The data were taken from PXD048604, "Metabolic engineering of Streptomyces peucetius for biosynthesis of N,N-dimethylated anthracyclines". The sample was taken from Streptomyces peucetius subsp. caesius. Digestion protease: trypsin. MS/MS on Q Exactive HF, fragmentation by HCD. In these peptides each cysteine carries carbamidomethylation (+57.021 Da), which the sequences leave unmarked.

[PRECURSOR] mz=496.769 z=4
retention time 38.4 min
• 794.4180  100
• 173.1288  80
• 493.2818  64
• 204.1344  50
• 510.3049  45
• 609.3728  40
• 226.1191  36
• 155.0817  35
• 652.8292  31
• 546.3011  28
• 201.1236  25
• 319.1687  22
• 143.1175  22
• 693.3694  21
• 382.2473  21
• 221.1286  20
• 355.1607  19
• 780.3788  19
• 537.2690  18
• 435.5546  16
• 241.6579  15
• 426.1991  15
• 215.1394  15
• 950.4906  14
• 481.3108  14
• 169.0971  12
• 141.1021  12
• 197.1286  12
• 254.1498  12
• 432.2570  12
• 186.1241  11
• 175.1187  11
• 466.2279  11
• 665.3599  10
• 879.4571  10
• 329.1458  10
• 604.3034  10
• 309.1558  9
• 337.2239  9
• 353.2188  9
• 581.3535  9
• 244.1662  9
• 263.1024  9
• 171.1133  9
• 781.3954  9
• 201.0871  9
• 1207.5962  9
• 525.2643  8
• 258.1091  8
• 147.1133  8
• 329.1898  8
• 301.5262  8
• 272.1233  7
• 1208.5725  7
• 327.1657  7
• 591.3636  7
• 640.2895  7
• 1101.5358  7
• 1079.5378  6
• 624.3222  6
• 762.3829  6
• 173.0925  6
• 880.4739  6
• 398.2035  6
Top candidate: GAKGPVVAPGAEAVDKAFDGK [99%]
Chemical formula: C88H142N24O28 | Monoisotopic mass: 1983.0425 Da | Matched intensity: 45% | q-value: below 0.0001 | Protein: Probable cytosol aminopeptidase (pepA, A0ABY6I793) | Species: Streptomyces peucetius | Precursor neutral mass: 1983.047 Da | Residues whose order the peaks leave open: G1-V6, G10-A11, V14-D15, F18-D19
Peak assignments:
| m/z | ion |
|---|---|
| 147.1133 | y1 |
| 186.1241 | y2-18 |
| 204.1344 | y2 |
| 226.1191 | internal APG |
| 254.1498 | internal GPV |
| 258.1091 | internal GAE |
| 272.1233 | internal AEA |
| 329.1458 | internal GAEA |
| 353.2188 | internal GPVV |
| 355.1607 | internal PGAE |
| 382.2473 | internal KGPV |
| 426.1991 | internal PGAEA |
| 435.5546 | y13(3+) |
| 466.2279 | y4 |
| 493.2818 | b6-17 |
| 510.3049 | b6 |
| 525.2643 | internal PGAEAV |
| 537.2690 | y5 |
| 591.3636 | b7-18 |
| 604.3034 | y12(2+) |
| 609.3728 | b7 |
| 652.8292 | y13(2+) |
| 665.3599 | y6 |
| 762.3829 | y7-18 |
| 879.4571 | y8 |
| 950.4906 | y9 |
| 1079.5378 | y10 |
| 1207.5962 | y12 |